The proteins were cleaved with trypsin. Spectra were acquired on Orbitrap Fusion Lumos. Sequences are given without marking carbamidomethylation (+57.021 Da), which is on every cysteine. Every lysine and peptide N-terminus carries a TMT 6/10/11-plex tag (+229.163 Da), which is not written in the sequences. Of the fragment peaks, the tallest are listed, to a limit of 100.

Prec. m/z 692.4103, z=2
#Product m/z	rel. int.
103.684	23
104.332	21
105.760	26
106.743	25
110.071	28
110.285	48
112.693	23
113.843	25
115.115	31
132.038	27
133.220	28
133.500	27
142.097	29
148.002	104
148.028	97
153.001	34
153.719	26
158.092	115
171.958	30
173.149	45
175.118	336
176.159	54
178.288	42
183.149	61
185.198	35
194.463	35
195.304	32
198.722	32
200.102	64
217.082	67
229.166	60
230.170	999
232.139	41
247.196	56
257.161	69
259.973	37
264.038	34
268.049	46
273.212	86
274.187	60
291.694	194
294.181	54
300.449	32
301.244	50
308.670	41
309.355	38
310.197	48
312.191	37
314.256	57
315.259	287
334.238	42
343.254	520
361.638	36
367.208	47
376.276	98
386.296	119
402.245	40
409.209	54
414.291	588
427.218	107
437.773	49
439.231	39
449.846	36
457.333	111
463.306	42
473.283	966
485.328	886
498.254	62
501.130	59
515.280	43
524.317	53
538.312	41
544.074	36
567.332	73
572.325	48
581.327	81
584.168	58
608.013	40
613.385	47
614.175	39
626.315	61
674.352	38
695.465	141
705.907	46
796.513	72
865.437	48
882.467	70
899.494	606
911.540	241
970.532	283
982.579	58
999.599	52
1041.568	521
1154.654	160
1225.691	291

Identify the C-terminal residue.
Arginine, i.e. R.

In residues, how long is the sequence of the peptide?
Length: 11 residues.

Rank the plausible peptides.
* LAAPITDAQVR, near certain, 99%

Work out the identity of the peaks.
175.118: y1+ | 274.187: y2+ | 402.245: y3+ | 473.283: y4+ | 899.494: y8+ | 970.532: y9+ | 1041.568: y10+ | 343.254: b1+ | 414.291: b2+ | 485.328: b3+ | 695.465: b5+ | 796.513: b6+ | 911.540: b7+ | 982.579: b8+ | 158.092: y1-NH3+ | 257.161: y2-NH3+ | 882.467: y8-NH3+ | 315.259: a1+ | 386.296: a2+ | 457.333: a3+ | 200.102: int AQ | 217.082: int TD | 294.181: int PIT-H2O | 312.191: int PIT | 427.218: int PITD | 498.254: int PITDA | 626.315: int PITDAQ | 230.170: cleaved tag

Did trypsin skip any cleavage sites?
No, none.

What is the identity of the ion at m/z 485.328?
m/z: 485.328 | Ion: b3+ | Description: the first 3 residues (LAA), charge 1+